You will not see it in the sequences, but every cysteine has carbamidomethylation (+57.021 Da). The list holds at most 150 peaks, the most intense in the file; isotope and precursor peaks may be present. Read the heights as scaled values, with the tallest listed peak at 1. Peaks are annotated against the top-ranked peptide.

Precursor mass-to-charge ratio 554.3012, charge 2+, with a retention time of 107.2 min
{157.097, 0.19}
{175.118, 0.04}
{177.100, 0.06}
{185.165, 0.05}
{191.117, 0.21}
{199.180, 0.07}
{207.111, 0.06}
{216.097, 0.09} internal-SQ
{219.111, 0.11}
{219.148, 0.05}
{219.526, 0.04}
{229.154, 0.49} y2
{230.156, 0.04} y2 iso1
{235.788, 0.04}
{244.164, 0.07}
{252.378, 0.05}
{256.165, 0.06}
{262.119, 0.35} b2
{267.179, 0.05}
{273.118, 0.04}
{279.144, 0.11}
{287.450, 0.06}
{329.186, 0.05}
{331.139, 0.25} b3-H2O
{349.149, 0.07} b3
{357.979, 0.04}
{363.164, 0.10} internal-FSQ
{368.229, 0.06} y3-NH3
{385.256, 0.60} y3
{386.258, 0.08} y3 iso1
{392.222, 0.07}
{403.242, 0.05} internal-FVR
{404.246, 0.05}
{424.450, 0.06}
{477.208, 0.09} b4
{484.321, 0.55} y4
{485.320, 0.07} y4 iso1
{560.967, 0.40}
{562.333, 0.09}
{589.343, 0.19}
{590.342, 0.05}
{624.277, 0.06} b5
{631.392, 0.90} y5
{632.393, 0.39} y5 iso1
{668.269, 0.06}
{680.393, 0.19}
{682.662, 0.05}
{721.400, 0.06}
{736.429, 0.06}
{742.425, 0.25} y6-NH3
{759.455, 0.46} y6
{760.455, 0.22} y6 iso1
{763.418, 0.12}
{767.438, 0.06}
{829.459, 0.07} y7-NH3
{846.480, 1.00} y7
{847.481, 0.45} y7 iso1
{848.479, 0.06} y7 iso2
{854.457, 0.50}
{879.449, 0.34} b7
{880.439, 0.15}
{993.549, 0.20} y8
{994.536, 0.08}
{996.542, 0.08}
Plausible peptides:
- [+43.0058]-AFSQFVRPL | very strong
PTMs: carbamylation on the N-terminus; Formula: C52H78N14O13; Precursor error: +0.5 ppm; Backbone bonds with an ion: 7 of 8; Protein match: Chromodomain-helicase-DNA-binding protein 4 (CHD4, Q14839); Measured neutral mass: 1106.588 Da

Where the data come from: Source species: Homo sapiens. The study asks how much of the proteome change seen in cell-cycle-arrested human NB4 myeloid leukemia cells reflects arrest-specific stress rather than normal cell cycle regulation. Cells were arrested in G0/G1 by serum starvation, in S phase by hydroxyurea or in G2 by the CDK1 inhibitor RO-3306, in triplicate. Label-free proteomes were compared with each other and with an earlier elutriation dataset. Conditions of this sample: strain: NB4; material: cells; medium: RPMI-1640; method: label-free nanoLC-MS/MS, Q Exactive, Top10 HCD. The fragmentation method was HCD.